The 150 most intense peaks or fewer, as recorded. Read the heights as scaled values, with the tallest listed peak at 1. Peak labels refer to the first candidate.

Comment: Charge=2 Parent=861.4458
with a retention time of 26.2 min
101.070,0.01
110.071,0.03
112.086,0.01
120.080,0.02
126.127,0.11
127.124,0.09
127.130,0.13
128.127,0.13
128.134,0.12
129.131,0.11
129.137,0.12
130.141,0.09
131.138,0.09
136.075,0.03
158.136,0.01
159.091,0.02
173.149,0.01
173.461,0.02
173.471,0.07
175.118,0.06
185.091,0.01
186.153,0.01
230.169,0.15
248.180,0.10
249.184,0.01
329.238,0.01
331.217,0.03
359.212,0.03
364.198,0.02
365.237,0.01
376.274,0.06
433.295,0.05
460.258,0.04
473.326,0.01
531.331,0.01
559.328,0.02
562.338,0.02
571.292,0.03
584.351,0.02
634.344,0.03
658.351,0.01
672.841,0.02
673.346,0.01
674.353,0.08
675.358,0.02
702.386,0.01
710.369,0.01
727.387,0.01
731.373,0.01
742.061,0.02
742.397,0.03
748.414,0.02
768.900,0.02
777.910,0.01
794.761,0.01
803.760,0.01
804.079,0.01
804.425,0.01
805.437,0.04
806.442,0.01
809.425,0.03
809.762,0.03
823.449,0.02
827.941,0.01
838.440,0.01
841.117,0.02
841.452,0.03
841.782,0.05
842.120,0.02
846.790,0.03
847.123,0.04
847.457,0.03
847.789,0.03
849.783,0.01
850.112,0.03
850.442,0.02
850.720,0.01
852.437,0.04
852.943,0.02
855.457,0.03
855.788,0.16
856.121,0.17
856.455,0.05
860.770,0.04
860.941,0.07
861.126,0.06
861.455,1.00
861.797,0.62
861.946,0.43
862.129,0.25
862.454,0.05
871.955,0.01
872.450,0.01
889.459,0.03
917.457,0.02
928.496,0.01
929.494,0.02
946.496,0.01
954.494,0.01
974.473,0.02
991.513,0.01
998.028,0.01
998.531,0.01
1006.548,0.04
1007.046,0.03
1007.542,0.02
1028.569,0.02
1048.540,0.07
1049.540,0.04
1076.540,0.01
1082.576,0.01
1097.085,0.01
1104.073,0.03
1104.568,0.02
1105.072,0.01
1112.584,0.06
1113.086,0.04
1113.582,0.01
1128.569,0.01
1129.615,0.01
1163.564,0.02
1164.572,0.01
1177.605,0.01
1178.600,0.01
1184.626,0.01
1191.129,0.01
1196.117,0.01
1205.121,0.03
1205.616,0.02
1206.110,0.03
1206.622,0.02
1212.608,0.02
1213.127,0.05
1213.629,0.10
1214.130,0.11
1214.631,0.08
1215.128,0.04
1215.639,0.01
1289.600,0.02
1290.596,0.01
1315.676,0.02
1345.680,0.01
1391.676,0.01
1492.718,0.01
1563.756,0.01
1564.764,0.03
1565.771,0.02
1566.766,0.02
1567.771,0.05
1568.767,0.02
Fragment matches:
230.169 cleaved tag
127.130 reporter
128.127 reporter
129.137 reporter
128.134 reporter
129.131 reporter
126.127 reporter
131.138 reporter
130.141 reporter
127.124 reporter
674.353 b(4)
1048.540 y(7)
376.274 y(1)
433.295 y(2)
460.258 b(2)
805.437 y(5)
852.437 prec-18^2
1049.540 y(7) isotope
889.459 a(6)
331.217 b(1)
852.943 prec-18^2 isotope
917.457 b(6)
559.328 b(3)
1163.564 y(8)
675.358 b(4) isotope
159.091 Imm-W
974.473 b(7)
562.338 y(3)
1289.600 b(9)
748.414 y(4)
991.513 y(6)
731.373 b(5)
1290.596 b(9) isotope
1164.572 y(8) isotope
806.442 y(5) isotope
1391.676 y(10)
531.331 a(3)
First choice: [+229.1629]-TEVDGWGWEGK[+229.1629]
Estimated confidence: confident, 99%
PTMs: a TMT 6/10/11-plex tag on the N-terminus and a TMT 6/10/11-plex tag on K11
Formula: C73[13C]8H118N16[15N]2O23
Mass error: -3.2 ppm
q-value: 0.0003
Protein match: 3-keto-steroid reductase (CTHT_0040790, G0SA28)
Protein positions: 376-386
Taxon: Chaetomium thermophilum
Precursor neutral mass: 1720.877 Da

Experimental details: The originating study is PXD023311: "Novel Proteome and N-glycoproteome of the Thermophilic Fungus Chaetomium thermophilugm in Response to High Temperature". This sample is of Thermochaetoides thermophila origin. Sample details: strain: CGMCC 3.17990; material: mycelium; medium: CCM medium; time: 3 days growth; temperature: 30, 50 and 55 °C mixed in one TMT set; fraction: 12. Digested with trypsin. Instrument and fragmentation method: Q Exactive Plus, HCD.